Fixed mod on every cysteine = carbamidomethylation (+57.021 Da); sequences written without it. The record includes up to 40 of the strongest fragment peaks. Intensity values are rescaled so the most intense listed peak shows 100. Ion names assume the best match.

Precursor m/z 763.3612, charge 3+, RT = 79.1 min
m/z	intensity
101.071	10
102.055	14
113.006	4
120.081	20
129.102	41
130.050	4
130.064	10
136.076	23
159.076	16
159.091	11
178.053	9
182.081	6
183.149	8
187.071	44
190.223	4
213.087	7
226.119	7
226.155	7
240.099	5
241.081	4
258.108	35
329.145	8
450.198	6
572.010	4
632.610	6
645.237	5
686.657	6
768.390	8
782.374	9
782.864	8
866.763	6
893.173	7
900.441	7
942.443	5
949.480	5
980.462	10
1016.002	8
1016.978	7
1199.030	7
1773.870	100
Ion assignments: 182.081 [y1 +Y], 450.198 [y4 +PNG], 782.374 [y13^2+], 1773.870 [y15 +PL], 980.462 [y17^2+ +GE], 1016.002 [y18^2+ +A], 187.071 [b2 +DA], 258.108 [b3 +A], 329.145 [b4 +A], 240.099 [b3-18], 1016.978 [b19-17^2+], 159.076 [a2], 102.055 [E immonium], 136.076 [Y immonium]
Matches:
- DAAAGEPLPRLCCLEKGPNGY (confidence 0.90)
Molecular formula: C97H154N28O32S2
Theoretical neutral mass: 2287.0725 Da
Precursor mass error: -4.7 ppm
Intensity explained: 57%
Backbone bonds with an ion: 7 of 20
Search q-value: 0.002

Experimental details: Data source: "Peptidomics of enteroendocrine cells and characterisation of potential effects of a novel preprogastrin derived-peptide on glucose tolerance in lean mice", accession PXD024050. The sample was prepared from Mus musculus. No protease was added before measurement. The measurements were made on Q Exactive.